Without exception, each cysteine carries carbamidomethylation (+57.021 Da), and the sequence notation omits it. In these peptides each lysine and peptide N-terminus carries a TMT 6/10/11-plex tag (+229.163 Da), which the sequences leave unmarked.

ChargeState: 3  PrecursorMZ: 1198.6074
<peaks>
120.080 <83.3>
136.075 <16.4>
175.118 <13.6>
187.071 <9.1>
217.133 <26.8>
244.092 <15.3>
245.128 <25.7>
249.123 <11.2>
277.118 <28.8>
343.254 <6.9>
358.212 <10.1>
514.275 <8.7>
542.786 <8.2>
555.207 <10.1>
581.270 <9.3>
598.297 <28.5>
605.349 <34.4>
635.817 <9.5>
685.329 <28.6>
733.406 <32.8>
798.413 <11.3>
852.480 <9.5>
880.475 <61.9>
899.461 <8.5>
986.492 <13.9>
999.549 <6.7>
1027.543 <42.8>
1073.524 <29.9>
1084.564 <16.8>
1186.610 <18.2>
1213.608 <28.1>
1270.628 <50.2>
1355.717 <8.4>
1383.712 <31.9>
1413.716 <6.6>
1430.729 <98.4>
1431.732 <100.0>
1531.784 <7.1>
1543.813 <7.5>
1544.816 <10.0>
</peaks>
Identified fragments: Imm-F (120.080), Imm-Y (136.075), y1 (175.118), internal GE (187.071), internal PF-CO (217.133), internal DQ (244.092), internal PF (245.128), internal FE-CO (249.123), internal FE (277.118), b1 (343.254), internal LPF (358.212), internal FEYD (555.207), y4-NH3 (581.270), y4 (598.297), b3 (605.349), y5 (685.329), b4 (733.406), y6 (798.413), a5 (852.480), b5 (880.475), y7 (899.461), y8 (986.492), a6 (999.549), b6 (1027.543), y9 (1073.524), b7 (1084.564), y10 (1186.610), b8 (1213.608), b9 (1270.628), a10 (1355.717), b10 (1383.712), y12 (1430.729), y12 isotope (1431.732), y13 (1543.813), y13 isotope (1544.816)
Peptide matches: {"LFDQFFGEGLFEYDLLPFLSSTISPYYR": 0.99}
Modifications: only the fixed ones; Molecular formula: C172[13C]4H246N33[15N]O47; Calculated monoisotopic mass: 3592.8009 Da; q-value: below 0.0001; Source protein: Alpha-crystallin A chain (Cryaa, P24622); Position in protein: 22-49; Observed mass: 3592.800 Da; Order not fixed by the main ion series: F2-D3, F11-L15, P17-F18, P25-Y27

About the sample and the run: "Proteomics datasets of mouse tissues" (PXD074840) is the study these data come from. Sample species: Mus musculus. The sample: strain: C57BL/6N; sex: male and female mixed in TMT set. The protein sample was treated with trypsin for digestion. Instrument: Orbitrap Exploris 240, HCD.